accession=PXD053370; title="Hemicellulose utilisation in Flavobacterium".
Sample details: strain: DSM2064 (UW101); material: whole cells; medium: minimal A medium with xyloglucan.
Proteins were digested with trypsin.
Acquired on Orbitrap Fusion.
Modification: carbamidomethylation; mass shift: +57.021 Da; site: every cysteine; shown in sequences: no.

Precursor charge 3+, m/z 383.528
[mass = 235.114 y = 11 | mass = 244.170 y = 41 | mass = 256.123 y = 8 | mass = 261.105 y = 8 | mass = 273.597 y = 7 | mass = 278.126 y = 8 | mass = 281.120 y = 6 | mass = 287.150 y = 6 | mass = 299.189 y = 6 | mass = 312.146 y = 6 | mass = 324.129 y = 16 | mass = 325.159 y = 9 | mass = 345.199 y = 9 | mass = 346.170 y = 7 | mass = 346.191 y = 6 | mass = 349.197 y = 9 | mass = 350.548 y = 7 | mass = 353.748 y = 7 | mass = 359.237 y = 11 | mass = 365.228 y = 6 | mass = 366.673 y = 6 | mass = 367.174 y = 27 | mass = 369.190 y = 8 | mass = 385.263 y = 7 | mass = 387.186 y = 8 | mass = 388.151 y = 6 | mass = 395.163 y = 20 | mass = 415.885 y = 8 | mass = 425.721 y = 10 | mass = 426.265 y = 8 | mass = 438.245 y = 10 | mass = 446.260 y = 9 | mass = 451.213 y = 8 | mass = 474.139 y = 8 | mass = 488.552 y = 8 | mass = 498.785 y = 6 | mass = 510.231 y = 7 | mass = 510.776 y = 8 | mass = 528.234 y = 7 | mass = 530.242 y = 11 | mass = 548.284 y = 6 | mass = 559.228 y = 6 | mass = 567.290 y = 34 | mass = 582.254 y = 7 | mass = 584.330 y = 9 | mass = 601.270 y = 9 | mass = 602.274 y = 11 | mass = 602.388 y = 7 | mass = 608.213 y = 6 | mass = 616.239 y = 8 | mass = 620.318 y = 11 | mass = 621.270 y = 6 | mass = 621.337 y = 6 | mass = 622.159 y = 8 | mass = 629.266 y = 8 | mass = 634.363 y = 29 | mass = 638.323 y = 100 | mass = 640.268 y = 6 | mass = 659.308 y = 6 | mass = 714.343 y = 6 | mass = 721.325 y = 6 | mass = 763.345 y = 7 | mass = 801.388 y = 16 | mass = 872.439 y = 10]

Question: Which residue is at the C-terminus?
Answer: Lysine [K].

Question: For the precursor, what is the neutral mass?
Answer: Taking the proton mass 1.00728 off the m/z and then multiplying by 3 gives 1147.562 Da.

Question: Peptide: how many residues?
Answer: 10 residues.

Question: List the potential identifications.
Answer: YLAYAEGHPK
Posterior probability: 99%
Lower-ranked matches: none in contention

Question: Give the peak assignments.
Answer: y2+ (244.170); internal EGH (324.129); y4+ (438.245); y5+ (567.290); y6-H2O+ (620.318); y6+ (638.323); y7+ (801.388); y8+ (872.439)

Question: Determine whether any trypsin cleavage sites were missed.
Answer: Missed sites: 0.

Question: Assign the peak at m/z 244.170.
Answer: The identity of the m/z 244.170 peak is y2+: the last 2 residues (PK), charge 1+.